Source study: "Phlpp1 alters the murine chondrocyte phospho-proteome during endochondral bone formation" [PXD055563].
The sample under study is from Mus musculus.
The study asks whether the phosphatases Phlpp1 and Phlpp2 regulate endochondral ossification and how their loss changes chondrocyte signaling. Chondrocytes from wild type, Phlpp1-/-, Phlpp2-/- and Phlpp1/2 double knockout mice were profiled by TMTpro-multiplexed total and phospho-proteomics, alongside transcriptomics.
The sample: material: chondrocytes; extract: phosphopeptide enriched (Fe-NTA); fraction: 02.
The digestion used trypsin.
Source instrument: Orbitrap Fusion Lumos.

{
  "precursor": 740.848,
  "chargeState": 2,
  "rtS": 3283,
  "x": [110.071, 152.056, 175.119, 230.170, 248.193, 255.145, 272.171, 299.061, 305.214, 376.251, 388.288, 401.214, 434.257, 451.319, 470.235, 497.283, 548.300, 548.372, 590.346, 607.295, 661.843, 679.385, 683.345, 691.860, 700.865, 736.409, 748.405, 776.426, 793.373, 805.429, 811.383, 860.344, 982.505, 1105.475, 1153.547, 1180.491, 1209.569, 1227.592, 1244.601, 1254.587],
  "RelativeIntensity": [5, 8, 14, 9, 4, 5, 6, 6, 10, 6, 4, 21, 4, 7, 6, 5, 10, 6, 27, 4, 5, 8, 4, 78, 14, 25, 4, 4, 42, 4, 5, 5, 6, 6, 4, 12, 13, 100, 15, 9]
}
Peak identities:
* 175.119 = y1 +R
* 401.214 = y3 +PE
* 376.251 = b1 +[+304.2071]-A
* 590.346 = b3 +VD
* 776.426 = b4 +W
* 470.235 = y4-H3PO4
* 607.295 = y5-H3PO4
* 793.373 = y6-H3PO4
* 982.505 = b6-H3PO4
* 691.860 = prec-H3PO4++
* 110.071 = Imm-H
* 305.214 = tag ion
Candidate peptides:
#1 [+304.2071]-AVDWHS[+79.9663]PER (95%)
Formula: C56[13C]7H95N16[15N]2O21P
Monoisotopic mass: 1479.6832 Da
Explained intensity: 42%
Bonds covered: 5 of 8
Source protein: A-kinase-interacting protein 1 (Akip1, Q9JJR5)
Location: 36-44
Taxon: Mus musculus
Observed mass: 1479.681 Da
Order taken from the database: V2-D3, H5-S6, P7-E8